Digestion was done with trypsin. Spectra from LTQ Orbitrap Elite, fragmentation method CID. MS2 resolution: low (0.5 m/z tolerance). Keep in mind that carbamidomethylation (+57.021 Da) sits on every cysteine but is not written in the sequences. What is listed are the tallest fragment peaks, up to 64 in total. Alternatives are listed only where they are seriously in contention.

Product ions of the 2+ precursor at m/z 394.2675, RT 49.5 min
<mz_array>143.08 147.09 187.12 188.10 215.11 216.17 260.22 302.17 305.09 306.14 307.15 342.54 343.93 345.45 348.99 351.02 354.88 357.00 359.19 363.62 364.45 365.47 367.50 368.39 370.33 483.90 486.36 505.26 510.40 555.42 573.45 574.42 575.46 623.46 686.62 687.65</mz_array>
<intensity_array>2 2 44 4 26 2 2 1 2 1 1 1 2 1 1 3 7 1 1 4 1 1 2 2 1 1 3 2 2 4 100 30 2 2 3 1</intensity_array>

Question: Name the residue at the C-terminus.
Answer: That is lysine (K).

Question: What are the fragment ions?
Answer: 187.12 a2 | 215.11 b2 | 260.22 y2 | 486.36 y4 | 510.40 b5-H2O | 555.42 y5-H2O | 573.45 y5 | 574.42 y5 isotope | 686.62 y6 | 687.65 y6 isotope

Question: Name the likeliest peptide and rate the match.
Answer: TLSLLLK
How sure: high
Other possibilities: nothing close

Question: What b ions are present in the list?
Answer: b2.

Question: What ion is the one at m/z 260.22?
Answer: m/z 260.22 corresponds to y2, i.e. the last 2 residues (LK), charge 1+.